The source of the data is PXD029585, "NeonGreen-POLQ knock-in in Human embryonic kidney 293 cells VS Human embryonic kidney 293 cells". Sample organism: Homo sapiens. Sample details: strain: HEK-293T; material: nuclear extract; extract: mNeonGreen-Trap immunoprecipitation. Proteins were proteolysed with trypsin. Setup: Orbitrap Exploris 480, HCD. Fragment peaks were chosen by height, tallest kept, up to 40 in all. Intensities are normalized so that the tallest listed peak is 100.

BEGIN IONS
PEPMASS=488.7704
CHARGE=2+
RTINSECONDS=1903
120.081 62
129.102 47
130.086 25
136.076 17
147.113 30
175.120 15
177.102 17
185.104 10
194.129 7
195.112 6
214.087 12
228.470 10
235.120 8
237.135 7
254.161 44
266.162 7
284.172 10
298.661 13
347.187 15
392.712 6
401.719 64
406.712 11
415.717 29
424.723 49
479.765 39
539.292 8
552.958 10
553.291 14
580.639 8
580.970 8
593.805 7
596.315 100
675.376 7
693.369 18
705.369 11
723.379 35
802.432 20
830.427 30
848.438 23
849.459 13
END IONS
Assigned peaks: 147.113: y1 +K; 284.172: y2 +H; 723.379: y7; 254.161: b2 +PR; 539.292: b5 +PST; 596.315: b6 +G; 298.661: b6^2; 693.369: b7 +P; 347.187: b7^2; 830.427: b8 +H; 415.717: b8^2; 129.102: y1-18; 130.086: y1-17; 266.162: y2-18; 705.369: y7-18; 237.135: b2-17; 406.712: b8-18^2; 802.432: a8; 479.765: p-18^2; 235.120: internal PH
Rank 1: PRPSTGPHK
How sure: high, 99%
Competing matches: nothing close
Molecular formula: C42H69N15O12
Calculated mass: 975.5250 Da
Precursor error: +1.3 ppm
Termini: one end was not made by the enzyme
Order not fixed by the main ion series: P1-R2, P3-T5